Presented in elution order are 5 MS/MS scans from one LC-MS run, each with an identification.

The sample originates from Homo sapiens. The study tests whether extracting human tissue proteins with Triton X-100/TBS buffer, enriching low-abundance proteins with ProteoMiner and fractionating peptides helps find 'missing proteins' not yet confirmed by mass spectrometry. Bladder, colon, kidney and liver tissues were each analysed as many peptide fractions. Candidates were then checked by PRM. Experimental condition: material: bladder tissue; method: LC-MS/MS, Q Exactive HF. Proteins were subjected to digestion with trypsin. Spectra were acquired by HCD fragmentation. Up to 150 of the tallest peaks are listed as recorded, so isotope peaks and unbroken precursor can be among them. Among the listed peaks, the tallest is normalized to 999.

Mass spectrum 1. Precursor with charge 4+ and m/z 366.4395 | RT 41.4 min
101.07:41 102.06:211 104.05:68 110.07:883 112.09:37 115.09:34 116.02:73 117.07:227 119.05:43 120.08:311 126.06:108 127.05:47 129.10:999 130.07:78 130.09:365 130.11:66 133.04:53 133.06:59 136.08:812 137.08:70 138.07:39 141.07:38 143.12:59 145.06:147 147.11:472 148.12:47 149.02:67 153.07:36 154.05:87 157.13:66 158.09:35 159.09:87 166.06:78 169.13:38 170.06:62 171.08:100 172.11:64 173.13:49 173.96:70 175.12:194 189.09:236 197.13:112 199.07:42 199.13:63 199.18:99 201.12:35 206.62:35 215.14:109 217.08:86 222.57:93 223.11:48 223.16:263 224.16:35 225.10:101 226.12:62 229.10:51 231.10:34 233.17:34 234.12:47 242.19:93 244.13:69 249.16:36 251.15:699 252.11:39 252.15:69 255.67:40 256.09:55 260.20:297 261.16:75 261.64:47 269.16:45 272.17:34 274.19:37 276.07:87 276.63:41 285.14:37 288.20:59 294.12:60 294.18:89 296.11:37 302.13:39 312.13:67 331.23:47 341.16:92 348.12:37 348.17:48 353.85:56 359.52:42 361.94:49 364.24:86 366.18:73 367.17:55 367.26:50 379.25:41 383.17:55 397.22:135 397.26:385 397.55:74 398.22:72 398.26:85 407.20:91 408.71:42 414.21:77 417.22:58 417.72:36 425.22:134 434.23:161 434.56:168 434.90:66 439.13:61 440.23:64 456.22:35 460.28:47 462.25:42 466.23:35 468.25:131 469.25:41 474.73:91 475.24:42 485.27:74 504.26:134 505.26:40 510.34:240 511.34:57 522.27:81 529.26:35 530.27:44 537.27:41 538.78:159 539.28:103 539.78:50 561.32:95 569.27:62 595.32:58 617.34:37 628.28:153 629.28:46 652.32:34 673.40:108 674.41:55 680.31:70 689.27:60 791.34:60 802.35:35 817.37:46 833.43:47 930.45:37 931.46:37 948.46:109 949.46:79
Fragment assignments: 147.11 is y1, 260.20 is y2, 397.26 is y3, 199.13 is y3++, 510.34 is y4, 255.67 is y4++, 673.40 is y5, 833.43 is y6, 417.22 is y6++, 948.46 is y7, 474.73 is y7++, 538.78 is y8++, 359.52 is y8+++, 595.32 is y9++, 397.22 is y9+++, 440.23 is y10+++, 145.06 is b2, 129.10 is y1-H2O, 130.09 is y1-NH3, 242.19 is y2-H2O, 379.25 is y3-H2O, 408.71 is y6-NH3++, 930.45 is y7-H2O, 530.27 is y8-NH3++, 127.05 is b2-H2O, 256.09 is b3-H2O, 117.07 is a2, 361.94 is p-H2O++++, 364.24 is IHL internal, 414.21 is YIH internal, 439.13 is DC[Carbamidomethyl]Y internal, 102.06 is immonium E, 110.07 is immonium H, 133.04 is immonium C(cam), 136.08 is immonium Y, 130.11 is y1-H2O isotope, 137.08 is immonium Y isotope, 148.12 is y1 isotope, 397.55 is y9+++ isotope, 398.26 is y3 isotope, 417.72 is y6++ isotope, 475.24 is y7++ isotope, 511.34 is y4 isotope, 539.28 is y8++ isotope, 539.78 is y8++ 2nd isotope, 674.41 is y5 isotope, 931.46 is y7-H2O isotope, 949.46 is y7 isotope
First choice: GSELKDC[Carbamidomethyl]YIHLK
Est. probability: 0.99

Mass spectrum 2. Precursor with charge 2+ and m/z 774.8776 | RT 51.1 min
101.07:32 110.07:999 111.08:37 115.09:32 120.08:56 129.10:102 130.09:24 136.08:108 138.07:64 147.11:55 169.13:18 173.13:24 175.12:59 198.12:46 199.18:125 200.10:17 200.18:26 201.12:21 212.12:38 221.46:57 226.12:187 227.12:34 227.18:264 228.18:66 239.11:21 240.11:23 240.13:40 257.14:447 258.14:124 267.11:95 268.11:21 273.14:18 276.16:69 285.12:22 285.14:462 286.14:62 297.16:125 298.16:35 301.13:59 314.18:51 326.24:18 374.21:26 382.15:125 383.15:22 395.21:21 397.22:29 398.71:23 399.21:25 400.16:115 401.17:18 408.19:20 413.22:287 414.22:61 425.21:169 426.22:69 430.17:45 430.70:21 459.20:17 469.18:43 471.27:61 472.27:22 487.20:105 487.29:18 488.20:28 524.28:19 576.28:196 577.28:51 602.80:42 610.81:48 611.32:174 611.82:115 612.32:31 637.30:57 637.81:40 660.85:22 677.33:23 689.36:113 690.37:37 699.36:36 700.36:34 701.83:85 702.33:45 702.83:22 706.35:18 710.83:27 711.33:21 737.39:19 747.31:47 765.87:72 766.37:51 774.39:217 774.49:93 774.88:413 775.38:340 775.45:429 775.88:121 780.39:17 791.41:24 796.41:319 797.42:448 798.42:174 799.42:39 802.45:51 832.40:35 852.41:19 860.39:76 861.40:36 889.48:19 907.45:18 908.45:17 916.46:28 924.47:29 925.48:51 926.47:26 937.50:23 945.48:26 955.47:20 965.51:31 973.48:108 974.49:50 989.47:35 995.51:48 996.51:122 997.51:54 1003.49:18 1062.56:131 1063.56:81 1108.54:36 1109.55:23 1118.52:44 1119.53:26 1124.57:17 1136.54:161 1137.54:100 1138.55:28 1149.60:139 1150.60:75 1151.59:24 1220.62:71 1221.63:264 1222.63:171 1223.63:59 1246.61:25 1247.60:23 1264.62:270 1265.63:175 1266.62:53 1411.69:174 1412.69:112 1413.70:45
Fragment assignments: 147.11 is y1, 276.16 is y2, 413.22 is y3, 576.28 is y4, 689.36 is y5, 802.45 is y6, 965.51 is y7, 1062.56 is y8, 1149.60 is y9, 1264.62 is y10, 1411.69 is y11, 706.35 is y11++, 285.14 is b2, 400.16 is b3, 487.20 is b4, 747.31 is b6, 860.39 is b7, 430.70 is b7++, 973.48 is b8, 1136.54 is b9, 637.30 is b10++, 701.83 is b11++, 129.10 is y1-H2O, 130.09 is y1-NH3, 258.14 is y2-H2O, 395.21 is y3-H2O, 1246.61 is y10-H2O, 382.15 is b3-H2O, 469.18 is b4-H2O, 955.47 is b8-H2O, 257.14 is a2, 459.20 is a4, 832.40 is a7, 945.48 is a8, 1108.54 is a9, 765.87 is p-H2O++, 774.88 is p++, 239.11 is HE-CO internal, 267.11 is HE internal, 273.14 is YH-CO internal, 301.13 is YH internal, 374.21 is PYL internal, 414.22 is LYH internal, 430.17 is YHE internal, 487.29 is PYLL internal, 110.07 is immonium H, 120.08 is immonium F, 136.08 is immonium Y, 111.08 is immonium H isotope, 268.11 is HE internal isotope, 286.14 is b2 isotope, 383.15 is b3-H2O isotope, 401.17 is b3 isotope, 488.20 is b4 isotope, 577.28 is y4 isotope, 637.81 is b10++ isotope, 690.37 is y5 isotope, 702.33 is b11++ isotope, 702.83 is b11++ 2nd isotope, 766.37 is p-H2O++ isotope, 775.38 is p++ isotope, 775.88 is p++ 2nd isotope, 861.40 is b7 isotope, 974.49 is b8 isotope, 1063.56 is y8 isotope, 1109.55 is a9 isotope, 1137.54 is b9 isotope, 1138.55 is b9 2nd isotope, 1150.60 is y9 isotope, 1247.60 is y10-H2O isotope, 1265.63 is y10 isotope, 1266.62 is y10 2nd isotope, 1412.69 is y11 isotope, 1413.70 is y11 2nd isotope
First choice: HFDSPYLLYHEK
Est. probability: 0.99
Probably mixed in: LLVPQAQPPMPAQR (2+, m/z 773.43): 175.12 is y1, 227.18 is b2, 326.24 is b3, 471.27 is y4, 699.36 is y6, 796.41 is y7, 924.47 is y8, 995.51 is y9, 1220.62 is y11

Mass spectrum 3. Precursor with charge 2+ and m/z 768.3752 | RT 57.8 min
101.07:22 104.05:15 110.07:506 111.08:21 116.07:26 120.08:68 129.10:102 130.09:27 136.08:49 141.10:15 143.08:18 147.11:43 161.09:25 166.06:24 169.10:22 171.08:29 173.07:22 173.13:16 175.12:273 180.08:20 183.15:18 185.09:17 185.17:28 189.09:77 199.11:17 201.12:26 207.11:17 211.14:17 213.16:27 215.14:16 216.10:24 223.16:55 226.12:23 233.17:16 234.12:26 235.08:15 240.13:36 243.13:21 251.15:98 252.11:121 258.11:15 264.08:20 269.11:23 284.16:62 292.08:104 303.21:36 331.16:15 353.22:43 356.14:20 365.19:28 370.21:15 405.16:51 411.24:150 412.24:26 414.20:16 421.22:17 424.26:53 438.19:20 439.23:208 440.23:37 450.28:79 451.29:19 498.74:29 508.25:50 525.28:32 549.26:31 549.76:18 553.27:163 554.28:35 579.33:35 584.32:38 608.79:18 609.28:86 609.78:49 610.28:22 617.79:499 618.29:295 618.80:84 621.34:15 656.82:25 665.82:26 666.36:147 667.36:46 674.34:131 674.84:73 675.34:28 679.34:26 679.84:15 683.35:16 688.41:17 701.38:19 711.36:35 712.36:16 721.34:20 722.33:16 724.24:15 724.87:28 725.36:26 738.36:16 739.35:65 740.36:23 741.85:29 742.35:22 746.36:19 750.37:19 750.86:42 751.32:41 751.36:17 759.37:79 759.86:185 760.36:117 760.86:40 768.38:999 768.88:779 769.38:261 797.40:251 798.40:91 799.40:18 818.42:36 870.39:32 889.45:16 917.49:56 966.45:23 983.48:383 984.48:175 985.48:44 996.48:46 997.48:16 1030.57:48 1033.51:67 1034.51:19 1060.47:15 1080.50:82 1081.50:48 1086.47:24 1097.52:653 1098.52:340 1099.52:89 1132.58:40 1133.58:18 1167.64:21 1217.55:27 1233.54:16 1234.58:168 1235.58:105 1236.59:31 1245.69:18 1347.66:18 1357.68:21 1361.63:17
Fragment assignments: 175.12 is y1, 303.21 is y2, 450.28 is y3, 579.33 is y4, 666.36 is y5, 797.40 is y6, 983.48 is y7, 1097.52 is y8, 549.26 is y8++, 1234.58 is y9, 617.79 is y9++, 1347.66 is y10, 674.34 is y10++, 724.87 is y11++, 189.09 is b2, 439.23 is b4, 553.27 is b5, 739.35 is b6, 870.39 is b7, 1086.47 is b9, 1233.54 is b10, 1361.63 is b11, 966.45 is y7-NH3, 1080.50 is y8-NH3, 1217.55 is y9-NH3, 608.79 is y9-H2O++, 609.28 is y9-NH3++, 665.82 is y10-NH3++, 171.08 is b2-H2O, 284.16 is b3-H2O, 421.22 is b4-H2O, 721.34 is b6-H2O, 722.33 is b6-NH3, 161.09 is a2, 411.24 is a4, 525.28 is a5, 711.36 is a6, 759.37 is p-H2O++, 759.86 is p-NH3++, 768.38 is p++, 215.14 is TL internal, 223.16 is LH-CO internal, 251.15 is LH internal, 252.11 is HN internal, 365.19 is LHN internal, 405.16 is WMS internal, 438.19 is HNW internal, 104.05 is immonium M, 110.07 is immonium H, 120.08 is immonium F, 111.08 is immonium H isotope, 412.24 is a4 isotope, 440.23 is b4 isotope, 451.29 is y3 isotope, 549.76 is y8++ isotope, 554.28 is b5 isotope, 609.78 is y9-NH3++ isotope, 610.28 is y9-NH3++ 2nd isotope, 618.29 is y9++ isotope, 618.80 is y9++ 2nd isotope, 667.36 is y5 isotope, 674.84 is y10++ isotope, 675.34 is y10++ 2nd isotope, 712.36 is a6 isotope, 725.36 is y11++ isotope, 740.36 is b6 isotope, 768.88 is p++ isotope, 769.38 is p++ 2nd isotope, 798.40 is y6 isotope, 799.40 is y6 2nd isotope, 984.48 is y7 isotope, 985.48 is y7 2nd isotope, 1081.50 is y8-NH3 isotope, 1098.52 is y8 isotope, 1099.52 is y8 2nd isotope, 1235.58 is y9 isotope, 1236.59 is y9 2nd isotope
First choice: STLHNWMSEFKR
Est. probability: 0.99

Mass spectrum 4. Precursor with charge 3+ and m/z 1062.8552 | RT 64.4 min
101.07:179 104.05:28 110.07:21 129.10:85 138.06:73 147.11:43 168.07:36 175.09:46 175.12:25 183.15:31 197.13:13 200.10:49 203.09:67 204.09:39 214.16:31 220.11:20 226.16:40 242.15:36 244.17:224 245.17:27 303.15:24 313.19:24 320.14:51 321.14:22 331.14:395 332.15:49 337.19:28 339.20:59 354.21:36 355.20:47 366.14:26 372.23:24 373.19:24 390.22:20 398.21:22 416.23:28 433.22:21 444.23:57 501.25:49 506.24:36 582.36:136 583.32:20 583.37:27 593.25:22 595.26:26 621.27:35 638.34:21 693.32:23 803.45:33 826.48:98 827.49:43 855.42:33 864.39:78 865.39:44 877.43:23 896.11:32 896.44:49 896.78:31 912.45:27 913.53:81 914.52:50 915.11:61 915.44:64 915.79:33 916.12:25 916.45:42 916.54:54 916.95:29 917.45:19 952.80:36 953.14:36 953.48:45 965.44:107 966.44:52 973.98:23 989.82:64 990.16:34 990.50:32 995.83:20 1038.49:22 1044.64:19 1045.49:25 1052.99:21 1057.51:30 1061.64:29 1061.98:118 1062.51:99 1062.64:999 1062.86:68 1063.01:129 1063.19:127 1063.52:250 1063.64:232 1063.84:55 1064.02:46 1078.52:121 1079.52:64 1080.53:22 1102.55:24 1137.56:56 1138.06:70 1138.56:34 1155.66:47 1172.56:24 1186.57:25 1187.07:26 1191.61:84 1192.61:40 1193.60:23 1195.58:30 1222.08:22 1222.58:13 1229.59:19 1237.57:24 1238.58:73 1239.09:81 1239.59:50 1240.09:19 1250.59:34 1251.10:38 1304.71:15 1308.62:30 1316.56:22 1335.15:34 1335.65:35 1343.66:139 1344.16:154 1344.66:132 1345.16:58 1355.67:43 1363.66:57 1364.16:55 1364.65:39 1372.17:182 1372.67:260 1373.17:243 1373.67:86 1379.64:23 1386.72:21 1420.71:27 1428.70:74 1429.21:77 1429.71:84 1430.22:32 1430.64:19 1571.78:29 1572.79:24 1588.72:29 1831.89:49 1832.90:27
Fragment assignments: 147.11 is y1, 244.17 is y2, 372.23 is y3, 582.36 is y5, 826.48 is y7, 913.53 is y8, 1155.66 is y10, 1571.78 is y14, 1831.89 is y16, 1137.56 is y20++, 1238.58 is y22++, 1343.66 is y24++, 1372.17 is y25++, 1428.70 is y26++, 952.80 is y26+++, 203.09 is b2, 331.14 is b3, 444.23 is b4, 501.25 is b5, 1355.67 is b13, 129.10 is y1-H2O, 226.16 is y2-H2O, 354.21 is y3-H2O, 355.20 is y3-NH3, 1186.57 is y21-NH3++, 1229.59 is y22-H2O++, 1335.15 is y24-NH3++, 1363.66 is y25-NH3++, 175.09 is a2, 303.15 is a3, 416.23 is a4, 1062.86 is p+++, 200.10 is AQ internal, 214.16 is QL-CO internal, 242.15 is QL internal, 313.19 is AQL internal, 339.20 is PLQ internal, 583.32 is PFPLQ internal, 101.07 is immonium Q, 104.05 is immonium M, 245.17 is y2 isotope, 332.15 is b3 isotope, 583.37 is y5 isotope, 827.49 is y7 isotope, 914.52 is y8 isotope, 953.14 is y26+++ isotope, 953.48 is y26+++ 2nd isotope, 1063.19 is p+++ isotope, 1063.52 is p+++ 2nd isotope, 1138.06 is y20++ isotope, 1138.56 is y20++ 2nd isotope, 1187.07 is y21-NH3++ isotope, 1239.09 is y22++ isotope, 1239.59 is y22++ 2nd isotope, 1240.09 is y22++ 3rd isotope, 1335.65 is y24-NH3++ isotope, 1344.16 is y24++ isotope, 1344.66 is y24++ 2nd isotope, 1345.16 is y24++ 3rd isotope, 1364.16 is y25-NH3++ isotope, 1364.65 is y25-NH3++ 2nd isotope, 1372.67 is y25++ isotope, 1373.17 is y25++ 2nd isotope, 1373.67 is y25++ 3rd isotope, 1429.21 is y26++ isotope, 1429.71 is y26++ 2nd isotope, 1430.22 is y26++ 3rd isotope, 1572.79 is y14 isotope, 1832.90 is y16 isotope
First choice: MAQLGPISDAKENPYGEDDNKSPFPLQPK
Est. probability: 0.99

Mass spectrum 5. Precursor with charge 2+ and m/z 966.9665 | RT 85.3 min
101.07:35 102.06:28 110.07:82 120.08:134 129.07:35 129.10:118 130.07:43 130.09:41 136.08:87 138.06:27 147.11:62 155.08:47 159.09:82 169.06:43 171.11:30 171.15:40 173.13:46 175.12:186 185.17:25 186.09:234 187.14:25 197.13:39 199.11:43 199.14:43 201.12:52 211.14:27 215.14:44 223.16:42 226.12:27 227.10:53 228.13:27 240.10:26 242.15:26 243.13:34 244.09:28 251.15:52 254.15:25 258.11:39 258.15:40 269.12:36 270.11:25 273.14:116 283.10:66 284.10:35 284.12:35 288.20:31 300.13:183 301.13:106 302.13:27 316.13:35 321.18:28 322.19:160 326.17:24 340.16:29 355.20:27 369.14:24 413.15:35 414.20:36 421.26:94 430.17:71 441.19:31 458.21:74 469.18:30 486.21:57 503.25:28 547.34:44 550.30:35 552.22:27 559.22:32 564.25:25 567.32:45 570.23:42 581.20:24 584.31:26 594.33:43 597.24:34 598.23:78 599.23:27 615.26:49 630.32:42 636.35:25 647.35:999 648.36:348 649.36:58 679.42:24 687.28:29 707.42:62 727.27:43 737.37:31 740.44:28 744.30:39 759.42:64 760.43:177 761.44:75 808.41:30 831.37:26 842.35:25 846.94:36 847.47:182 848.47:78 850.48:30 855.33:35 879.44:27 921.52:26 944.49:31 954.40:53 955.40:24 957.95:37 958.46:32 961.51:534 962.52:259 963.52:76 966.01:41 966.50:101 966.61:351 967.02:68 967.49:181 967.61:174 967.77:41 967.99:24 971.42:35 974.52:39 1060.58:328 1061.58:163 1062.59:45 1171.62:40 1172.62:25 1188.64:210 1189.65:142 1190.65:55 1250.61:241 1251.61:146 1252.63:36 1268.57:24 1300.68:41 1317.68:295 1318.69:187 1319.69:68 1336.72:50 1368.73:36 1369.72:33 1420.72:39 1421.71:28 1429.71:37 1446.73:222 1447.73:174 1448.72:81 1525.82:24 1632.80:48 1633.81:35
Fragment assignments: 175.12 is y1, 322.19 is y2, 421.26 is y3, 550.30 is y4, 647.35 is y5, 760.43 is y6, 847.47 is y7, 961.51 is y8, 1060.58 is y9, 1188.64 is y10, 1317.68 is y11, 1446.73 is y12, 1632.80 is y13, 186.09 is b2, 300.13 is b3, 486.21 is b4, 615.26 is b5, 744.30 is b6, 971.42 is b8, 630.32 is y5-NH3, 944.49 is y8-NH3, 1171.62 is y10-NH3, 1429.71 is y12-NH3, 169.06 is b2-NH3, 283.10 is b3-NH3, 469.18 is b4-NH3, 597.24 is b5-H2O, 598.23 is b5-NH3, 727.27 is b6-NH3, 855.33 is b7-NH3, 954.40 is b8-NH3, 1268.57 is b11-NH3, 458.21 is a4, 957.95 is p-NH3++, 173.13 is SL-CO internal, 199.11 is PE-CO internal, 201.12 is SL internal, 211.14 is LP internal, 227.10 is PE internal, 228.13 is QV internal, 240.10 is EQ-H2O internal, 258.11 is EQ internal, 273.14 is NW-CO internal, 301.13 is NW internal, 316.13 is WE internal, 326.17 is PEV internal, 430.17 is NWE internal, 559.22 is NWEE internal, 101.07 is immonium Q, 102.06 is immonium E, 120.08 is immonium F, 159.09 is immonium W, 302.13 is NW internal isotope, 599.23 is b5-NH3 isotope, 648.36 is y5 isotope, 649.36 is y5 2nd isotope, 761.44 is y6 isotope, 848.47 is y7 isotope, 955.40 is b8-NH3 isotope, 962.52 is y8 isotope, 963.52 is y8 2nd isotope, 1061.58 is y9 isotope, 1062.59 is y9 2nd isotope, 1172.62 is y10-NH3 isotope, 1189.65 is y10 isotope, 1190.65 is y10 2nd isotope, 1318.69 is y11 isotope, 1319.69 is y11 2nd isotope, 1447.73 is y12 isotope, 1448.72 is y12 2nd isotope
First choice: GQNWEEQVNSLPEVFR via the M+1 peak
Est. probability: 0.90